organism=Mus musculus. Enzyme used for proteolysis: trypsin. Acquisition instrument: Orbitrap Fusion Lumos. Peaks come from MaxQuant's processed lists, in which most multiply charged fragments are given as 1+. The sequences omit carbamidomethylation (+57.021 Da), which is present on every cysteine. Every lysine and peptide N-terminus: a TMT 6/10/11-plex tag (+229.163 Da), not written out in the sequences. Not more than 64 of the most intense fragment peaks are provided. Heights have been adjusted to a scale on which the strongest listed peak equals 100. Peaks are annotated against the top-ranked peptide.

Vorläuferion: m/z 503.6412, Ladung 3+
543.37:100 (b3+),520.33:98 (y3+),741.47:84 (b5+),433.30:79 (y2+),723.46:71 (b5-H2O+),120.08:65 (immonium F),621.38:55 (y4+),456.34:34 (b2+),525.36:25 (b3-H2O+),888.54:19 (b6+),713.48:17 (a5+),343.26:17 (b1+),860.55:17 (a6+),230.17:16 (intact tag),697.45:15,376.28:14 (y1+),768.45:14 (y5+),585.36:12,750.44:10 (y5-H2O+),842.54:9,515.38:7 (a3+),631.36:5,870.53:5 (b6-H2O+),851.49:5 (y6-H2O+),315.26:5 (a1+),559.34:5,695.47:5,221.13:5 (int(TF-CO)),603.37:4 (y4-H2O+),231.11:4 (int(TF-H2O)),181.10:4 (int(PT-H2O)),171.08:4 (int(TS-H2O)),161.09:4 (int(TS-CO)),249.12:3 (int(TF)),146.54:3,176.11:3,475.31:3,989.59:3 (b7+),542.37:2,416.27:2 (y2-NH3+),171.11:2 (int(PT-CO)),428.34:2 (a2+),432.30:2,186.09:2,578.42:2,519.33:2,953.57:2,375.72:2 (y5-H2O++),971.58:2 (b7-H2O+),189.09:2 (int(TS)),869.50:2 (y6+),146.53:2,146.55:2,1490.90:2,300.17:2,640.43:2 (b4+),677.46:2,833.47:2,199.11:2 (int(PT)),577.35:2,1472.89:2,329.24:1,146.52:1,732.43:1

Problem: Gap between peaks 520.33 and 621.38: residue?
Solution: Taking the difference yields 101.05, in agreement with threonine (T), residue mass 101.05.

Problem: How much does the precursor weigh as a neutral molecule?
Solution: The m/z less the proton mass (1.00728), all multiplied by 3, is 1507.902 Da.

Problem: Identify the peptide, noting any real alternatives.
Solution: LLSPTFTSGK
Reliability: almost certain, 99%